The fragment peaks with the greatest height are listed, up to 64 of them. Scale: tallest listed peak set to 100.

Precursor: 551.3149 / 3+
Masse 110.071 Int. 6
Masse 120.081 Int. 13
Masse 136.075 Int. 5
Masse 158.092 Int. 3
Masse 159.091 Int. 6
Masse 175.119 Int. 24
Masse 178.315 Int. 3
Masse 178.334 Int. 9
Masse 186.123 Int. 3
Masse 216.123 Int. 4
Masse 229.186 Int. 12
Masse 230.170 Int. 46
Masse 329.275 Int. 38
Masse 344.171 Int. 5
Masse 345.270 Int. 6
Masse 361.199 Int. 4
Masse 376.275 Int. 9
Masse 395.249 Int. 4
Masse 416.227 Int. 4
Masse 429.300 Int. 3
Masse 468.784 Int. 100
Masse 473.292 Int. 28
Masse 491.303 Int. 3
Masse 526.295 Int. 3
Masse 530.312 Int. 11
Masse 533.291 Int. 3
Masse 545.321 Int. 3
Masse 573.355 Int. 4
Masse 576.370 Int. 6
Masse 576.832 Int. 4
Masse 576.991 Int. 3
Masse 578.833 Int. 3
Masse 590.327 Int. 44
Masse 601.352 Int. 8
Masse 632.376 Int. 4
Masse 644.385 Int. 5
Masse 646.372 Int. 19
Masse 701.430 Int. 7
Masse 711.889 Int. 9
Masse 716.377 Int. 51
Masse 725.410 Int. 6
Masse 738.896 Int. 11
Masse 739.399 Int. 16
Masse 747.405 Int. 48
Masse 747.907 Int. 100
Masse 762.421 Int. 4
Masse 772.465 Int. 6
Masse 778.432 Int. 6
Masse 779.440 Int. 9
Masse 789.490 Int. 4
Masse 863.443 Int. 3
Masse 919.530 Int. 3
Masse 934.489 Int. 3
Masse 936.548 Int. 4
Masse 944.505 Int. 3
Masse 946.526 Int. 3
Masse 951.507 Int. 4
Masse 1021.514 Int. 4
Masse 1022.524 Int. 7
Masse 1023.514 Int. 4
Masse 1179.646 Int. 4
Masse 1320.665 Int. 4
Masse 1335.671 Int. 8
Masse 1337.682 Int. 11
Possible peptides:
1. K[TMT6plex]DGADFAK[TMT6plex]WR | favoured
2. [TMT6plex]-KDGADFAK[TMT6plex]WR | outside chance
Observed mass: 1650.923 Da
Labelled peaks (first sequence):
imm. F	120.081
y1-NH3	158.092
imm. W	159.091
y1	175.119
cleaved tag	230.170
y2-NH3	344.171
y2	361.199
y4²⁺	395.249
internal AK[TMT6plex]	429.300
y5²⁺	468.784
b2	473.292
y6²⁺	526.295
b3	530.312
a4	573.355
internal FAK[TMT6plex]	576.370
y8²⁺	590.327
b4	601.352
b8²⁺	646.372
y3-NH3	701.430
b5	716.377
y4-NH3	772.465
y4	789.490
b6	863.443
y5-NH3	919.530
b7	934.489
y5	936.548
y8	1179.646

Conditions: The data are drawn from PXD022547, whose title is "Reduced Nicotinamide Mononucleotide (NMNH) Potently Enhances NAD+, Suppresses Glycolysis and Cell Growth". Sample species: Homo sapiens. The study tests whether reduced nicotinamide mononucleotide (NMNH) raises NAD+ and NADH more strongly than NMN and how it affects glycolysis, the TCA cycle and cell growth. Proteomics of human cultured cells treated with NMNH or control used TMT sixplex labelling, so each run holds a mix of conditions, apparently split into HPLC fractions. Sample details: material: cultured cells. The digestion used trypsin. MS2 spectra: HCD, acquired on Orbitrap Fusion Lumos.